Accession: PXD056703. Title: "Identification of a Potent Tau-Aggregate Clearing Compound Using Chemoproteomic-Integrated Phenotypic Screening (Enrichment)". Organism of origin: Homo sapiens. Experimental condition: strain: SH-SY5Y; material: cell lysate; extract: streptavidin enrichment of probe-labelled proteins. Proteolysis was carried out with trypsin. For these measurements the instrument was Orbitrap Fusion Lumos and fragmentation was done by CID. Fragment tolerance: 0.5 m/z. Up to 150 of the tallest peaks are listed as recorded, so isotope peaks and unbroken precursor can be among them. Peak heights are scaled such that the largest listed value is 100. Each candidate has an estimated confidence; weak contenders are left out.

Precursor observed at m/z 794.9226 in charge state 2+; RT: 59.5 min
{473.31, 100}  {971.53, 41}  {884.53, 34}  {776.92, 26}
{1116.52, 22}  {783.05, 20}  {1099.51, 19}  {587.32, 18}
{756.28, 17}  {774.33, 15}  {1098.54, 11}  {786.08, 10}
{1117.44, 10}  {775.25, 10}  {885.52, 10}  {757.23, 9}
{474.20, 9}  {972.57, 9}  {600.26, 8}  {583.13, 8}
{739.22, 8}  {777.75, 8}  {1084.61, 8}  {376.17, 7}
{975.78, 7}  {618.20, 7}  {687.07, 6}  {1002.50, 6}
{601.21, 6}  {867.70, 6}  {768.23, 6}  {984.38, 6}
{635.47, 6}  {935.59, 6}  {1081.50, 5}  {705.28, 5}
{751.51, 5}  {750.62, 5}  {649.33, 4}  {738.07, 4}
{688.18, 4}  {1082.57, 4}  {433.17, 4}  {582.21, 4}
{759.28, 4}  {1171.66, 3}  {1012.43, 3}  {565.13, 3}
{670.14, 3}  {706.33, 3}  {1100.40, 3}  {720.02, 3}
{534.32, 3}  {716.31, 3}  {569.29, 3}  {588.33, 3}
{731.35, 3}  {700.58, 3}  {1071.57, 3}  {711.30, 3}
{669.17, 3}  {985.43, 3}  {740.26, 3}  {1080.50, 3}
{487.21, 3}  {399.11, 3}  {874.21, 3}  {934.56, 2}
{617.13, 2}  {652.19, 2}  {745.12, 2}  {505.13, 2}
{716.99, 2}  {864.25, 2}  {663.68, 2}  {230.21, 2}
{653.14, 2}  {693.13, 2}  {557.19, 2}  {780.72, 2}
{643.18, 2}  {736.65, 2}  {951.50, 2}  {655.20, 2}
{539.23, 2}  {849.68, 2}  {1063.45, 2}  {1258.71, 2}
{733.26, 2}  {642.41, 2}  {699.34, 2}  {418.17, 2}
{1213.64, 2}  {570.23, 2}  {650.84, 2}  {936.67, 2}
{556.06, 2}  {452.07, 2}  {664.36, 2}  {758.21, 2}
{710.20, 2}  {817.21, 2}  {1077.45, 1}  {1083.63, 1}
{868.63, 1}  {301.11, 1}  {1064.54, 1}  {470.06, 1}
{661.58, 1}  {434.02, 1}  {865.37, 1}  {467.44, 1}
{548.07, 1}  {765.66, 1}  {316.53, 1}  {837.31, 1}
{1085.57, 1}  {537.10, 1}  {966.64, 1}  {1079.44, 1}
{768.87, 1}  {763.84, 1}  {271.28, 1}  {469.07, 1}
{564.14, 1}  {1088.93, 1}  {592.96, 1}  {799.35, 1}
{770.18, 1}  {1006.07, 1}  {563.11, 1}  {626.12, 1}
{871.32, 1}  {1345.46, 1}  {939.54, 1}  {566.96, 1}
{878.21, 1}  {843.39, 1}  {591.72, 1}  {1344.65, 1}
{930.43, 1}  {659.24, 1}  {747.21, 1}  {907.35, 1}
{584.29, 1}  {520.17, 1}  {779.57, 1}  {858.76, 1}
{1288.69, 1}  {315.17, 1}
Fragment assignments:
  376.17 y1
  473.31 y2
  587.32 y3
  884.53 y6
  971.53 y7
  1084.61 y8
  1171.66 y9
  505.13 b5
  618.20 b6
  705.28 b7
  1002.50 b10
  1116.52 b11
  569.29 y3-H2O
  487.21 b5-H2O
  600.26 b6-H2O
  774.33 b8-H2O
  984.38 b10-H2O
  1098.54 b11-H2O
  1099.51 b11-NH3
  786.08 prec-H2O 2+
  474.20 y2 isotope
  588.33 y3 isotope
  885.52 y6 isotope
  972.57 y7 isotope
  1085.57 y8 isotope
  1100.40 b11-NH3 isotope
  1117.44 b11 isotope
Proposed sequence: TDNSSLSSPLNPK(tmt)
Confidence: high, 99%
Runners-up: none
Elemental formula: C64[13C]4H114N17[15N]O25; Monoisotopic mass: 1587.8307 Da; Precursor mass error: -0.0 ppm; Explained intensity: 51%; Protein's organism: Homo sapiens; Precursor neutral mass: 1587.831 Da; Order not fixed by the main ion series: T1-S4, S8-L10